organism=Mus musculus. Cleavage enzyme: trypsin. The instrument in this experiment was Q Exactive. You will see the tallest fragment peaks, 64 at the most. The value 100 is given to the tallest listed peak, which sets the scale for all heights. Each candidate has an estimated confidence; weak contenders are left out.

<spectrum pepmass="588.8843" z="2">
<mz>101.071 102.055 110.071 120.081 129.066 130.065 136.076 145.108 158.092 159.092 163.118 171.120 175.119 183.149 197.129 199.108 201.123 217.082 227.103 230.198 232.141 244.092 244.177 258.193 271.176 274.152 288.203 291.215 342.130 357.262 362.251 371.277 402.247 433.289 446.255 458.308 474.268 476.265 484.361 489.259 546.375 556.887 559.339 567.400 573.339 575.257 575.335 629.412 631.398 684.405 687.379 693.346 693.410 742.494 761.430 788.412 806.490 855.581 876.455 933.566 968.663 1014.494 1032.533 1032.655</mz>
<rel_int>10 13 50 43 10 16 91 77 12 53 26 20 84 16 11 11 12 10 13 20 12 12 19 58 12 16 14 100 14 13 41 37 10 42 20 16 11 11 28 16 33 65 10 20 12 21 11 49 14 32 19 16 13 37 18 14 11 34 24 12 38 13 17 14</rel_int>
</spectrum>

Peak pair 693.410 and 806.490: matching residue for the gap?
The distance between the peaks is 113.080, which fits the residue mass of leucine or isoleucine (L/I), 113.084.

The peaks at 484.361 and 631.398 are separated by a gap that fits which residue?
The gap is 147.037, which matches methionine (M) with oxidation, residue mass 147.035.

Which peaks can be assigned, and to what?
y1 +K[iTRAQ4plex] (291.215), y2 +A (362.251), y3 +A (433.289), y4 +L (546.375), y5 +M[Oxidation] (693.410), y6 +L (806.490), b1 +[iTRAQ4plex]-L (258.193), b2 +L (371.277), b3 +L (484.361), b4 +M[Oxidation] (631.398), y5-CH4SO (629.412), y6-CH4SO (742.494), y7-CH4SO (855.581), b4-CH4SO (567.400), a1 (230.198), parent-CH4SO(2+) (556.887), tag ion (145.108)

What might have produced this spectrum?
[iTRAQ4plex]-LLLM[Oxidation]LAAK[iTRAQ4plex]
Probability correct: 99%

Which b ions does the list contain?
b1, b2, b3 and b4.